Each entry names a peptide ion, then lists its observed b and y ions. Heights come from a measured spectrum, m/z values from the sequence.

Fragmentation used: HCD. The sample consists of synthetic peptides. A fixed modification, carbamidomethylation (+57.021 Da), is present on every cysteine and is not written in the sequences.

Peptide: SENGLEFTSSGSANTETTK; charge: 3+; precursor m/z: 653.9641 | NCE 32
pic 147.113 / 31 [y1]
pic 217.082 / 100 [b2]
pic 248.160 / 21 [y2]
pic 349.208 / 37 [y3]
pic 388.146 / 25 [b4]
pic 478.251 / 11 [y4]
pic 501.230 / 13 [b5]
pic 630.273 / 25 [b6]
pic 693.341 / 27 [y6]
pic 764.378 / 20 [y7]
pic 815.384 / 13 [y16^2]
pic 851.411 / 23 [y8]
pic 908.432 / 27 [y9]
pic 995.464 / 19 [y10]
pic 1082.496 / 16 [y11]

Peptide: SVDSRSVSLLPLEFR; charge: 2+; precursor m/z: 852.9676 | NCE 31
pic 175.119 / 14 [y1]
pic 302.135 / 1 [b3]
pic 322.187 / 27 [y2]
pic 545.268 / 3 [b5]
pic 658.888 / 2 [y11^2]
pic 661.367 / 9 [y5]
pic 702.404 / 100 [y12^2]
pic 759.917 / 3 [y13^2]
pic 774.451 / 4 [y6]
pic 887.535 / 3 [y7]
pic 931.484 / 4 [b9]
pic 974.567 / 4 [y8]
pic 1044.568 / 11 [b10]
pic 1073.635 / 2 [y9]
pic 1160.667 / 8 [y10]
pic 1383.748 / 10 [b13]
pic 1530.816 / 2 [b14]

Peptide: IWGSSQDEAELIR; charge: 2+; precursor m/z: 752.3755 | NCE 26
pic 175.119 / 6 [y1]
pic 288.203 / 5 [y2]
pic 300.171 / 37 [b2]
pic 357.192 / 8 [b3]
pic 401.287 / 7 [y3]
pic 444.224 / 5 [b4]
pic 530.330 / 5 [y4]
pic 530.767 / 1 [y9^2]
pic 601.367 / 8 [y5]
pic 602.794 / 3 [y11^2]
pic 659.315 / 2 [b6]
pic 695.833 / 44 [y12^2]
pic 730.409 / 9 [y6]
pic 774.342 / 2 [b7]
pic 845.436 / 17 [y7]
pic 973.495 / 11 [y8]
pic 1060.527 / 21 [y9]
pic 1103.464 / 2 [b10]
pic 1147.559 / 15 [y10]
pic 1204.580 / 100 [y11]
pic 1390.660 / 3 [y12]

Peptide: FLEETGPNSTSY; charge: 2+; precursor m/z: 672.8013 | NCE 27
pic 182.081 / 85 [y1]
pic 261.160 / 48 [b2]
pic 269.113 / 100 [y2]
pic 370.161 / 11 [y3]
pic 390.202 / 22 [b3]
pic 457.193 / 11 [y4]
pic 519.245 / 18 [b4]
pic 620.293 / 15 [b5]
pic 668.289 / 15 [y6]
pic 677.314 / 11 [b6]
pic 725.310 / 21 [y7]
pic 774.367 / 15 [b7]
pic 826.358 / 15 [y8]
pic 888.410 / 15 [b8]
pic 955.400 / 5 [y9]
pic 975.442 / 9 [b9]
pic 1076.490 / 6 [b10]
pic 1163.521 / 6 [b11]

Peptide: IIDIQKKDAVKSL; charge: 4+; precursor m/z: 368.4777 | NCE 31
pic 132.102 / 19 [y1]
pic 219.134 / 30 [y2]
pic 227.175 / 8 [b2]
pic 342.202 / 7 [b3]
pic 347.229 / 34 [y3]
pic 377.236 / 14 [y10^3]
pic 415.578 / 17 [y11^3]
pic 444.779 / 11 [y8^2]
pic 446.297 / 6 [y4]
pic 453.273 / 24 [y12^3]
pic 508.809 / 23 [y9^2]
pic 517.334 / 9 [y5]
pic 565.351 / 33 [y10^2]
pic 622.864 / 100 [y11^2]
pic 632.361 / 8 [y6]
pic 670.401 / 10 [b12^2]
pic 760.456 / 10 [y7]
pic 888.551 / 13 [y8]
pic 1016.610 / 4 [y9]

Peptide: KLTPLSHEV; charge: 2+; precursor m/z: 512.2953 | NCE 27
pic 118.086 / 1 [y1]
pic 242.186 / 30 [b2]
pic 247.129 / 7 [y2]
pic 341.182 / 4 [y6^2]
pic 343.234 / 39 [b3]
pic 384.188 / 18 [y3]
pic 389.235 / 24 [b7^2]
pic 391.706 / 8 [y7^2]
pic 453.756 / 100 [b8^2]
pic 471.220 / 19 [y4]
pic 553.371 / 4 [b5]
pic 584.304 / 5 [y5]
pic 640.403 / 8 [b6]
pic 681.357 / 97 [y6]
pic 777.462 / 22 [b7]
pic 782.404 / 84 [y7]
pic 895.488 / 35 [y8]
pic 906.504 / 2 [b8]

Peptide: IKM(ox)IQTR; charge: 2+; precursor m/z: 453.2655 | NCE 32
pic 175.119 / 48 [y1]
pic 242.186 / 24 [b2]
pic 276.167 / 9 [y2]
pic 389.222 / 9 [b3]
pic 396.723 / 91 [y6^2]
pic 404.225 / 21 [y3]
pic 517.309 / 61 [y4]
pic 664.345 / 100 [y5]
pic 792.440 / 18 [y6]

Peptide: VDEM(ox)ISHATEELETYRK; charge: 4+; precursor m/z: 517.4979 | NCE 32
pic 147.113 / 31 [y1]
pic 215.103 / 26 [b2]
pic 284.166 / 18 [y4^2]
pic 303.214 / 5 [y2]
pic 348.687 / 16 [y5^2]
pic 405.229 / 21 [y6^2]
pic 466.277 / 25 [y3]
pic 469.751 / 6 [y7^2]
pic 488.576 / 6 [y12^3]
pic 567.325 / 84 [y4]
pic 575.282 / 24 [y14^3]
pic 618.296 / 17 [y15^3]
pic 620.314 / 18 [y10^2]
pic 656.639 / 42 [y16^3]
pic 688.844 / 32 [y11^2]
pic 696.367 / 100 [y5]
pic 732.360 / 51 [y12^2]
pic 788.902 / 25 [y13^2]
pic 809.452 / 42 [y6]
pic 862.420 / 23 [y14^2]
pic 938.494 / 25 [y7]
pic 1067.537 / 6 [y8]
pic 1168.584 / 7 [y9]
pic 1239.622 / 7 [y10]

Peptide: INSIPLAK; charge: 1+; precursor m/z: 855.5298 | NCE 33
pic 147.113 / 2 [y1]
pic 218.150 / 20 [y2]
pic 228.134 / 12 [b2]
pic 315.166 / 29 [b3]
pic 331.234 / 5 [y3]
pic 428.287 / 100 [y4]
pic 525.303 / 2 [b5]
pic 541.371 / 3 [y5]
pic 628.403 / 3 [y6]
pic 742.446 / 2 [y7]

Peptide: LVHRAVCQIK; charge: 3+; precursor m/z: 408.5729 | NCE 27
pic 147.113 / 7 [y1]
pic 213.160 / 5 [b2]
pic 260.197 / 3 [y2]
pic 418.732 / 2 [b7^2]
pic 437.750 / 6 [y7^2]
pic 482.761 / 5 [b8^2]
pic 506.279 / 100 [y8^2]
pic 548.286 / 3 [y4]
pic 555.814 / 38 [y9^2]
pic 718.392 / 1 [y6]
pic 964.515 / 2 [b8]

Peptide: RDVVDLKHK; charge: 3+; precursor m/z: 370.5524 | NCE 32
pic 147.113 / 12 [y1]
pic 263.179 / 26 [y4^2]
pic 272.135 / 91 [b2]
pic 284.172 / 50 [y2]
pic 371.204 / 100 [b3]
pic 412.267 / 18 [y3]
pic 470.272 / 24 [b4]
pic 477.274 / 4 [y8^2]
pic 525.351 / 7 [y4]
pic 585.299 / 100 [b5]
pic 640.378 / 15 [y5]
pic 698.383 / 4 [b6]
pic 739.446 / 1 [y6]
pic 826.478 / 11 [b7]

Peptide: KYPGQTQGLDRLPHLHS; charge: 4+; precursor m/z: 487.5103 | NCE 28
pic 106.050 / 7 [y1]
pic 243.109 / 16 [y2]
pic 287.168 / 4 [y7^3]
pic 287.653 / 10 [b5^2]
pic 292.166 / 14 [b2]
pic 295.656 / 2 [y5^2]
pic 338.177 / 8 [b6^2]
pic 356.193 / 4 [y3]
pic 363.205 / 2 [y9^3]
pic 382.212 / 8 [y10^3]
pic 389.218 / 2 [b3]
pic 402.206 / 3 [b7^2]
pic 424.898 / 3 [y11^3]
pic 430.248 / 2 [y7^2]
pic 446.240 / 8 [b4]
pic 453.246 / 3 [b12^3]
pic 458.581 / 9 [y12^3]
pic 487.762 / 53 [y8^2]
pic 544.304 / 9 [y9^2]
pic 552.625 / 58 [y15^3]
pic 572.815 / 100 [y10^2]
pic 574.298 / 19 [b5]
pic 590.305 / 4 [y5]
pic 606.980 / 9 [y16^3]
pic 636.844 / 34 [y11^2]
pic 675.346 / 8 [b6]
pic 687.368 / 25 [y12^2]
pic 779.908 / 6 [y14^2]

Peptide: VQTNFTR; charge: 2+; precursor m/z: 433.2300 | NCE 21
pic 175.119 / 2 [y1]
pic 228.134 / 42 [b2]
pic 276.167 / 4 [y2]
pic 329.182 / 3 [b3]
pic 383.696 / 11 [y6^2]
pic 423.235 / 4 [y3]
pic 537.278 / 9 [y4]
pic 638.326 / 100 [y5]
pic 766.384 / 8 [y6]

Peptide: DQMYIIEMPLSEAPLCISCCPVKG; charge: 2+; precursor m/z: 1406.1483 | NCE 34
pic 204.134 / 9 [y2]
pic 244.093 / 69 [b2]
pic 375.133 / 100 [b3]
pic 400.255 / 12 [y4]
pic 538.197 / 70 [b4]
pic 560.286 / 9 [y5]
pic 651.281 / 45 [b5]
pic 720.317 / 8 [y6]
pic 764.365 / 17 [b6]
pic 807.349 / 25 [y7]
pic 893.407 / 28 [b7]
pic 894.428 / 16 [y16^2]
pic 920.433 / 5 [y8]
pic 1024.448 / 4 [b8]
pic 1080.464 / 8 [y9]
pic 1290.600 / 25 [y11]
pic 1361.637 / 8 [y12]
pic 1490.680 / 3 [y13]